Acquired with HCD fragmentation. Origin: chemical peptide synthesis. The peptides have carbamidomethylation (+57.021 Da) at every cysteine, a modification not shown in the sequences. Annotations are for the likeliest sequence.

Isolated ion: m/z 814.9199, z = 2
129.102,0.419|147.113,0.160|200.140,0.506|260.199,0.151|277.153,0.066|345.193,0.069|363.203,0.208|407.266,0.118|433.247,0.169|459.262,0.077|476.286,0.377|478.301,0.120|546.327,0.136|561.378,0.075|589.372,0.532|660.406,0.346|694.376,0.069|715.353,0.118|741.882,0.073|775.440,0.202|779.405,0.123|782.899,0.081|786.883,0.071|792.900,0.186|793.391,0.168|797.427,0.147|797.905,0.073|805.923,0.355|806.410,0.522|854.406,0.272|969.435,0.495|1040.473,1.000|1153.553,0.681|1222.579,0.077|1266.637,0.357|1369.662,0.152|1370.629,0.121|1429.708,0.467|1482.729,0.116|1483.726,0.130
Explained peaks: 147.113: y1 +K; 260.199: y2 +L; 407.266: y3 +F; 478.301: y4 +A; 694.376: y6 +SE; 854.406: y7 +C; 969.435: y8 +D; 1040.473: y9 +A; 1153.553: y10 +L; 1266.637: y11 +L; 1429.708: y12 +Y; 715.353: y12²⁺; 779.405: y13²⁺ +K; 200.140: b2 +AK; 363.203: b3 +Y; 476.286: b4 +L; 589.372: b5 +L; 660.406: b6 +A; 775.440: b7 +D; 1222.579: b11; 1369.662: b12 +F; 1482.729: b13 +L; 129.102: y1-H2O; 345.193: b3-H2O; 459.262: b4-NH3; 561.378: a5; 805.923: p-H2O²⁺; 806.410: p-NH3²⁺; 277.153: internal YL; 1483.726: b13 13C
Candidate: AKYLLADCSEAFLK
Chance of being right: 99%
Modified residues: only the fixed ones | Explained intensity: 87% | Observed mass: 1627.825 Da